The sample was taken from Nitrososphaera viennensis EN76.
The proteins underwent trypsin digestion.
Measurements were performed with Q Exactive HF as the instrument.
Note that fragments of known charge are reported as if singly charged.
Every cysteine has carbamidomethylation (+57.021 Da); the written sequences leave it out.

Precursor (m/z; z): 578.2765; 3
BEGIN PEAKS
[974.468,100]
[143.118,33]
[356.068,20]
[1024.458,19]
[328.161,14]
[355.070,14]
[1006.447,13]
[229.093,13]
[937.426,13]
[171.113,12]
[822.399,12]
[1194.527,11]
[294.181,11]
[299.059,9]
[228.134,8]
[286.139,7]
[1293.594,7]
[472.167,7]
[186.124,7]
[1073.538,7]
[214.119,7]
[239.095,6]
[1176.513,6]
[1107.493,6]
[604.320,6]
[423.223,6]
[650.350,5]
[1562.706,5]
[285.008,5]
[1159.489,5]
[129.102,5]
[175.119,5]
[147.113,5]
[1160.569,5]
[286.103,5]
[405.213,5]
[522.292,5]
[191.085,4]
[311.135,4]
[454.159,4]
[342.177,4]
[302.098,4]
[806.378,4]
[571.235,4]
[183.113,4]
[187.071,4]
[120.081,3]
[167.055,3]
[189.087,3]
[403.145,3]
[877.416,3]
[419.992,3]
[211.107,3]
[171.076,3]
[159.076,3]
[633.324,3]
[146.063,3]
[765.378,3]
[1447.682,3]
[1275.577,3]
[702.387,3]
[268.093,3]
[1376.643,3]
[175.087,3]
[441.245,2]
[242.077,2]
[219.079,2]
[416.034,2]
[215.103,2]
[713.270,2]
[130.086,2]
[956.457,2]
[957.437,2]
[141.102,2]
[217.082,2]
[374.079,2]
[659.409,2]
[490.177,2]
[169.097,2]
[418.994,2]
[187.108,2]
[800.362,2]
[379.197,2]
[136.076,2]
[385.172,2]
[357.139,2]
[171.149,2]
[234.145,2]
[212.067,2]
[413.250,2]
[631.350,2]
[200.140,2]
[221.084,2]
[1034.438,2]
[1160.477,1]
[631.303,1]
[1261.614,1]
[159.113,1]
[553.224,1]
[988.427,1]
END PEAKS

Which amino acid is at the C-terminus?
R, arginine.

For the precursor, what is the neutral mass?
In daltons, 1731.808, from (m/z − 1.00728) × 3.

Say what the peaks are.
143.118 (a2), 171.113 (b2), 175.119 (y1), 286.139 (b3), 302.098 (internal DAD), 403.145 (internal DADT), 604.320 (y4), 806.378 (y6), 877.416 (y7), 956.457 (y8-H2O), 957.437 (y8-NH3), 974.468 (y8), 1073.538 (y9), 1160.569 (y10), 1261.614 (y11), 1376.643 (y12), 1447.682 (y13), 1562.706 (y14)

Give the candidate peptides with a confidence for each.
AVDADTSVPASDKWDR
Assignment confidence: high, 99%

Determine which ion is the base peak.
m/z 974.468 is y8: the last 8 residues (PASDKWDR), charge 1+.

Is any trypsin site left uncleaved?
1 altogether: after K13.